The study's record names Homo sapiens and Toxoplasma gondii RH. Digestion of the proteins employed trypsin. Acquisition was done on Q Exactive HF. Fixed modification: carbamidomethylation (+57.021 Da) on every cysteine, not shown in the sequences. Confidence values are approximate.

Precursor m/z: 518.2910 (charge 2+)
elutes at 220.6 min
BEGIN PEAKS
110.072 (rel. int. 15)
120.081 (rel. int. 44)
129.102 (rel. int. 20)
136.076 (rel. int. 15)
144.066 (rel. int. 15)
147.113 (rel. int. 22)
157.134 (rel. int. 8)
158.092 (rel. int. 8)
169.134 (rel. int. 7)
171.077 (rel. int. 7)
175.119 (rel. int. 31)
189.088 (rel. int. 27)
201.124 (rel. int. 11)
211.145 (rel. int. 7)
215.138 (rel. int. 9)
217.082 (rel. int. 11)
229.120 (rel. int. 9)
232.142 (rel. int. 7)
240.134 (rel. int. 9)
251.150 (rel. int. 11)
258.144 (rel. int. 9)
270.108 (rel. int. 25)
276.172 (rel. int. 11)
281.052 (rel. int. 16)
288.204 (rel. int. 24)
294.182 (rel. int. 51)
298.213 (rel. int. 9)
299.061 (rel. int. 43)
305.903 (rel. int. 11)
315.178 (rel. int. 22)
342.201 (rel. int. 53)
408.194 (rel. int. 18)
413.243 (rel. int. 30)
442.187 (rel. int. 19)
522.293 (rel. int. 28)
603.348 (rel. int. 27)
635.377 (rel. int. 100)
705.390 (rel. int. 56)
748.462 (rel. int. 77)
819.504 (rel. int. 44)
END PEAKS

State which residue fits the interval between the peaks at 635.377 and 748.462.
For a gap of 113.085, the match is leucine or isoleucine (L/I), with residue mass 113.084.

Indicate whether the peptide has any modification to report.
No.

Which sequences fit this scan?
DTALLDIFK
How sure: high

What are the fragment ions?
147.113: y1
294.182: y2
522.293: y4
635.377: y5
748.462: y6
819.504: y7
217.082: b2
129.102: y1-18
276.172: y2-18
270.108: b3-18
189.088: a2
201.124: int. LD-28
229.120: int. LD
298.213: int. ALL
342.201: int. LLD
413.243: int. ALLD
120.081: imm. F

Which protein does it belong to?
Exportin 7, putative (BN1205_053090, B9PYV2, Toxoplasma gondii), residues 182 to 190.